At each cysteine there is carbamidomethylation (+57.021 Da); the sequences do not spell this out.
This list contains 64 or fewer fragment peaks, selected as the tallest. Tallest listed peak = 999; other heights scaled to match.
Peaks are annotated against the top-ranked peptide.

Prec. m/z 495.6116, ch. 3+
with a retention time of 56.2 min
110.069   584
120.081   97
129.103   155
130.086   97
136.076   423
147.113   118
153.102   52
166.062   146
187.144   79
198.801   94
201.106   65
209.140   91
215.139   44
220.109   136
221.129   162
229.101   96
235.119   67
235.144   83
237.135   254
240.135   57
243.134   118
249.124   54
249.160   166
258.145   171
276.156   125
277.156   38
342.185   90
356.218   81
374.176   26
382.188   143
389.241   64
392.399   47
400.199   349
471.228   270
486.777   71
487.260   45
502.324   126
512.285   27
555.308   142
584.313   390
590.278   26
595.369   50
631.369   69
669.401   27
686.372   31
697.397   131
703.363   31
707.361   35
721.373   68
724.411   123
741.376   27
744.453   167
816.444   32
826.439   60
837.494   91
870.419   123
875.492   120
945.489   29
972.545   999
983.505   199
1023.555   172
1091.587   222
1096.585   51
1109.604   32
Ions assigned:
mz,ion
110.069,imm H
129.103,y_1-H2O
130.086,y_1-NH3
136.076,imm Y
147.113,y_1
201.106,int(PM-CO)
209.140,int(VH-CO)
215.139,int(LE-CO)
229.101,int(PM)
235.119,int(HP)
237.135,int(VH)
243.134,int(LE)
249.160,a_2
258.145,y_2-H2O
276.156,y_2
277.156,b_2
342.185,int(PML)
356.218,int(LEL)
374.176,int(MLE)
389.241,y_3
400.199,int(YVH)
471.228,int(PMLE)
486.777,y_8^2
487.260,int(MLEL)
502.324,y_4
555.308,y_9^2
584.313,int(PMLEL)
631.369,y_5
686.372,y_11^2
697.397,int(PMLELI)
741.376,b_6
744.453,y_6
875.492,y_7
972.545,y_8
983.505,b_8
1091.587,y_9-H2O
1096.585,b_9
1109.604,y_9
First choice: IYVHPMLELIEK
ID confidence: very high
PTMs: none | Formula: C70H113N15O18S | Calculated monoisotopic mass: 1483.8109 Da | Error: +1.4 ppm | Cleavages seen: 11 of 11 | From protein: Phosphoribosylformylglycinamidine cyclo-ligase (purM, A0A0B7GSA3) | Location: 227-238
Another precursor seems to contribute: TFTLGEIEVHALR (3+), giving b_2 249.124, y_5 595.369, y_6 724.411, y_7 837.494, y_9 1023.555

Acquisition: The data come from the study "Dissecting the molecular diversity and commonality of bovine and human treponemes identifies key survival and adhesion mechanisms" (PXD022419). Conditions of this sample: organism: Treponema phagedenis; material: cell pellet. Proteolysis was carried out with trypsin. Which instrument? Q Exactive.